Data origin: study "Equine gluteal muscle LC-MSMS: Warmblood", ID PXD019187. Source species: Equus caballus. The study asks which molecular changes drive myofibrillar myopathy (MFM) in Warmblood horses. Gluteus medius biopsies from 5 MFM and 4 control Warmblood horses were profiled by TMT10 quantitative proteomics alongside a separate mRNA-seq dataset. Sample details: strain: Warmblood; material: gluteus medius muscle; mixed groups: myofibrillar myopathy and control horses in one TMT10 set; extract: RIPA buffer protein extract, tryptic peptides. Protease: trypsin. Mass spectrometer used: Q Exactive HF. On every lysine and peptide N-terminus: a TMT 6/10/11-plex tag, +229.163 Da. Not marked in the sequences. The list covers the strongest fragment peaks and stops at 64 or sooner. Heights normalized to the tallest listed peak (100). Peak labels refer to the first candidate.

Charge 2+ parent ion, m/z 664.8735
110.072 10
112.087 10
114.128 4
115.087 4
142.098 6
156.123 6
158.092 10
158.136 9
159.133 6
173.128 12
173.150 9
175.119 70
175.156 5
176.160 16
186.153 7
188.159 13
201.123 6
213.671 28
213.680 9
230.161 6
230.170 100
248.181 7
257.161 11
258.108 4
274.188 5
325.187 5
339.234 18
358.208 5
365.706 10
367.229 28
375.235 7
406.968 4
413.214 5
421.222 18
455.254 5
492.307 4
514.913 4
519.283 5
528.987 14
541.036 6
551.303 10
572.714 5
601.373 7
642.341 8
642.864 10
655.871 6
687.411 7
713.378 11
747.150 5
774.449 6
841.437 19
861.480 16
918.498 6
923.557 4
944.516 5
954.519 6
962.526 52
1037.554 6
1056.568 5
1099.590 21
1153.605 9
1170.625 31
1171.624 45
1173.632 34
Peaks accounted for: 175.12 (y1 +R), 274.19 (y2 +V), 375.24 (y3 +T), 687.41 (y6 +AQL), 774.45 (y7 +S), 861.48 (y8 +S), 962.53 (y9 +T), 367.23 (b1 +H), 642.34 (b4 +TSS), 713.38 (b5 +A), 841.44 (b6 +Q), 421.22 (b6^2), 954.52 (b7 +L), 158.09 (y1-NH3), 257.16 (y2-NH3), 358.21 (y3-NH3), 944.52 (y9-H2O), 1037.55 (b8-H2O), 519.28 (b8-H2O^2), 339.23 (a1), 655.87 (p-H2O^2), 110.07 (immonium H), 112.09 (immonium R-NH3), 230.17 (intact tag)
Possible peptides:
1) HTSSAQLTVR, probability 99%
Mods: only the fixed ones
Molecular formula: C53[13C]4H98N17[15N]O18
Mass error: -6.5 ppm
Share of listed intensity explained: 52%
Backbone bonds with an ion: 9 of 9
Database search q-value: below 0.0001
From protein: Obscurin (OBSCN, A0A9L0SKN7)
Location: 5265-5274
Protein's organism: Equus caballus
Order not shown by the fragments: none